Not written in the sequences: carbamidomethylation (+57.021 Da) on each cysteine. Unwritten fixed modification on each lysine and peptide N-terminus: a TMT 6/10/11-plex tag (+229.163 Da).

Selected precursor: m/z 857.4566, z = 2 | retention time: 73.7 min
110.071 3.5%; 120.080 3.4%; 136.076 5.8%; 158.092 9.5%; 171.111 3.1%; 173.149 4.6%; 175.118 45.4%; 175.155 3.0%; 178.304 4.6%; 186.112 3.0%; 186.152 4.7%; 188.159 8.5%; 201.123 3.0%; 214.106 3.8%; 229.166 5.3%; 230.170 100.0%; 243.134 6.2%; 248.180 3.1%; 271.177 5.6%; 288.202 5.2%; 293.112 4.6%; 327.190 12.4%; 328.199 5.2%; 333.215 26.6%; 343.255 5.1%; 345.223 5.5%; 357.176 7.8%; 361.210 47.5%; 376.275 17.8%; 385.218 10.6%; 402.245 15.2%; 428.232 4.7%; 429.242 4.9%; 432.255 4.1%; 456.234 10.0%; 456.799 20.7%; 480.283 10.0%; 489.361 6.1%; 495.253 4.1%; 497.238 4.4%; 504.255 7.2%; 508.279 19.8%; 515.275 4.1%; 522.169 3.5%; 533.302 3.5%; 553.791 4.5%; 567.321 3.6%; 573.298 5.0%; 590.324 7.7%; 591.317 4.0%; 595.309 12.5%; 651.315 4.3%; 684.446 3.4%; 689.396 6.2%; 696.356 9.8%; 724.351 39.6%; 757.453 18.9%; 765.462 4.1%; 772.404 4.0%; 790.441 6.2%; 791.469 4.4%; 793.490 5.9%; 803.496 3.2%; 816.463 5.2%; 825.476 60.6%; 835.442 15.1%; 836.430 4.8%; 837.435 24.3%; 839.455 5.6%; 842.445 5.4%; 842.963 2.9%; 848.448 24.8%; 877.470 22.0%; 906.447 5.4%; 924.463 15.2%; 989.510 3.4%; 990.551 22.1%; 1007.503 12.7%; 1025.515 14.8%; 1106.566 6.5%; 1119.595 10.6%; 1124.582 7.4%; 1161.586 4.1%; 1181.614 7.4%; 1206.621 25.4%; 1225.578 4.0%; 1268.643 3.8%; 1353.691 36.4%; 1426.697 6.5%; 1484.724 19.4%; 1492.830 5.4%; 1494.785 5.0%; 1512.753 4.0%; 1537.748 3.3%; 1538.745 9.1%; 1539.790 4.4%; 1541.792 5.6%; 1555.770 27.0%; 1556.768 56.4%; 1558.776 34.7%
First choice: MFSELSTVGSTGIR
Confidence in the match: almost certain
Competing matches: none found
Mods: only the fixed ones; Precursor mass error: +1.0 ppm; Intensity explained: 55%; Bonds covered: 13 of 13; Protein: Ribosomal biogenesis protein LAS1L (Las1l, A2BE28); Protein's organism: Mus musculus; Precursor neutral mass: 1712.899 Da
Fragment annotation:
230.170: intact tag
361.210: b(1)
175.118: y(1)
724.351: b(4)
1353.691: y(13)
333.215: a(1)
1206.621: y(12)
848.448: p-H2O^2
837.435: b(5)
990.551: y(10)
877.470: y(9)
508.279: b(2)
924.463: b(6)
1025.515: b(7)
1007.503: b(7)-H2O
595.309: b(3)
1119.595: y(11)
480.283: a(2)
696.356: a(4)
158.092: y(1)-NH3
590.324: y(6)
1181.614: b(9)
1124.582: b(8)
1106.566: b(8)-H2O
1426.697: b(12)
790.441: y(8)
243.134: int(EL)
689.396: y(7)
271.177: y(2)-NH3
345.223: y(3)
906.447: b(6)-H2O
328.199: y(3)-NH3
288.202: y(2)
573.298: y(6)-NH3
429.242: y(4)-NH3
1539.790: b(13)
1268.643: b(10)
567.321: a(3)
533.302: y(5)
120.080: immonium F
171.111: int(GI)
201.123: int(LS)

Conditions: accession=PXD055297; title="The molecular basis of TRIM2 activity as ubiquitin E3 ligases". Species in the dataset: Homo sapiens and Mus musculus. The study identifies ubiquitination substrates of the E3 ligase TRIM2 with ubiquitin-specific proximity labelling and TMT proteomics in transfected HEK293-T cells, maps TMEM106B ubiquitination sites and interactors, and profiles the full proteome of wild type versus TRIM2/TRIM3 double knockout mouse stem cell-derived neurons. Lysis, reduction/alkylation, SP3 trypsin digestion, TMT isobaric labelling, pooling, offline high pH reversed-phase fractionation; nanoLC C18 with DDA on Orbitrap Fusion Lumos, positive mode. Recorded for this sample: method: TMT isobaric labelling, high pH reversed-phase fractionation, nanoLC-MS/MS DDA; fraction: fraction 3. enzyme=trypsin. Precursor fragmentation: HCD.